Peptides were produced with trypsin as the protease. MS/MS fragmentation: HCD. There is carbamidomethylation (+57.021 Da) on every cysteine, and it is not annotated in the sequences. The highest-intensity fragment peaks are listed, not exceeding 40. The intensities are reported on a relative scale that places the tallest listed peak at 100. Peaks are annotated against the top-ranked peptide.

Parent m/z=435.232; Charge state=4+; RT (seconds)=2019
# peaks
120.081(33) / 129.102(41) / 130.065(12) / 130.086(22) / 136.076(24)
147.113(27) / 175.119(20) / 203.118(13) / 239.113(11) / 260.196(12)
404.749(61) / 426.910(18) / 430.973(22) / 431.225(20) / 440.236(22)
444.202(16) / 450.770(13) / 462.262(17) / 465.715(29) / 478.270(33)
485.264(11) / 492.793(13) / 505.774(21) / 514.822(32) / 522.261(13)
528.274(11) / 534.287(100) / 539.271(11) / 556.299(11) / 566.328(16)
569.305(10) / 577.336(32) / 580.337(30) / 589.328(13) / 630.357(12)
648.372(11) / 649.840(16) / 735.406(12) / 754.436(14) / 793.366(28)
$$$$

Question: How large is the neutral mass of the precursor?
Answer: 1736.899 Da. Working: subtract the proton mass 1.00728 from the m/z, then multiply by 4.

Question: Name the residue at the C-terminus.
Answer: R (arginine).

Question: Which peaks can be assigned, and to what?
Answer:
534.287 y12+++
404.749 y6++
120.081 immonium F
465.715 b7++
430.973 precursor-NH3++++
440.236 y3+
505.774 y8++
175.119 y1+
431.225 precursor-NH3++++ 13C
462.262 y7++
649.840 b10++
522.261 b8++
485.264 y11+++
556.299 y9++

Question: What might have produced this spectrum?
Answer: HFRWTSDLVRHQR, firm, 99%

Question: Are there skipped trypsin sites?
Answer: It contains 2, located after R3 and R10.

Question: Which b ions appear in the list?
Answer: b7, b8 and b10.

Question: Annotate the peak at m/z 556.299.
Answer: m/z 556.299 is identified as y9++, representing the last 9 residues (TSDLVRHQR), charge 2+.

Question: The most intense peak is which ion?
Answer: The annotation at m/z 534.287 is y12+++, which stands for the last 12 residues (FRWTSDLVRHQR), charge 3+.